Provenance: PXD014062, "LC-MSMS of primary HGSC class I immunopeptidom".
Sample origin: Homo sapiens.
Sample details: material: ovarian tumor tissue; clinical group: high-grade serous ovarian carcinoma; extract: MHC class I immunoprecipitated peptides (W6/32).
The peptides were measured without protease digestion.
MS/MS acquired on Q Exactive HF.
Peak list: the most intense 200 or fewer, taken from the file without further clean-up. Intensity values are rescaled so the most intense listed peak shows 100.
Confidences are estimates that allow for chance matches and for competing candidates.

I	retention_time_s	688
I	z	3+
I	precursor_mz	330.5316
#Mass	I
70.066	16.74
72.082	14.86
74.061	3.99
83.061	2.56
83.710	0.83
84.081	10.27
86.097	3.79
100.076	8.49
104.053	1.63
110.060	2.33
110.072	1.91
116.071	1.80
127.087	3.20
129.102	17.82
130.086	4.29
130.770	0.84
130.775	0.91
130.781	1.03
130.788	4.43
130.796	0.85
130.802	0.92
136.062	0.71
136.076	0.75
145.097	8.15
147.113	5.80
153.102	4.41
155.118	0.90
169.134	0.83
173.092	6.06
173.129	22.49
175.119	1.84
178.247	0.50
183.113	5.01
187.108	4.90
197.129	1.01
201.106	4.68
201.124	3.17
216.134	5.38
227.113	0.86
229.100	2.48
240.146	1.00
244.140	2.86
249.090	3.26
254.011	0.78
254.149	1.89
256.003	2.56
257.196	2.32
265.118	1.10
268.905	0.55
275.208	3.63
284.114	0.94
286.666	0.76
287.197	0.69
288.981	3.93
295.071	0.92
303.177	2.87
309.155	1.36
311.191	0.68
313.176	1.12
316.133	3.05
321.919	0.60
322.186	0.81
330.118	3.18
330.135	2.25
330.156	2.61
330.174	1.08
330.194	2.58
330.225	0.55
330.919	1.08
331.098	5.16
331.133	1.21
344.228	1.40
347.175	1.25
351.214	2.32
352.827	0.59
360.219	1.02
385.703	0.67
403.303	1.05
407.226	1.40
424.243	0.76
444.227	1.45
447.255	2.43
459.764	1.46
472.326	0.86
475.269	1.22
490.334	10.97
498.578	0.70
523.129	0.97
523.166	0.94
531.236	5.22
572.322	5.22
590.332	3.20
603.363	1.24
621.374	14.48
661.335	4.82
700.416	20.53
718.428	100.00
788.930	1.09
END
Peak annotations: 147.11 (y1), 74.06 (y1++), 275.21 (y2), 403.30 (y3), 490.33 (y4), 621.37 (y5), 311.19 (y5++), 718.43 (y6), 240.15 (y6+++), 173.09 (b2), 129.10 (y1-H2O), 130.09 (y1-NH3), 257.20 (y2-H2O), 472.33 (y4-H2O), 603.36 (y5-H2O), 700.42 (y6-H2O), 254.15 (b3-H2O), 145.10 (a2), 169.13 (int(VP-CO)), 173.13 (int(TV-CO)), 183.11 (int(TV-H2O)), 197.13 (int(VP)), 201.11 (int(PM-CO)), 201.12 (int(TV)), 216.13 (int(SK)), 229.10 (int(PM)), 316.13 (int(PMS)), 344.23 (int(SKK)), 347.18 (int(MSK)), 444.23 (int(PMSK)), 475.27 (int(MSKK)), 572.32 (int(PMSKK)), 70.07 (imm(P)), 72.08 (imm(V)), 84.08 (imm(K-NH3)), 104.05 (imm(M))
Leading candidate: ATVPMSKKK
ID confidence: 99%
Chemical formula: C43H80N12O12S; Calculated mass: 988.5739 Da; Backbone bonds with an ion: 7 of 8; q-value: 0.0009; Order taken from the database: A1-T2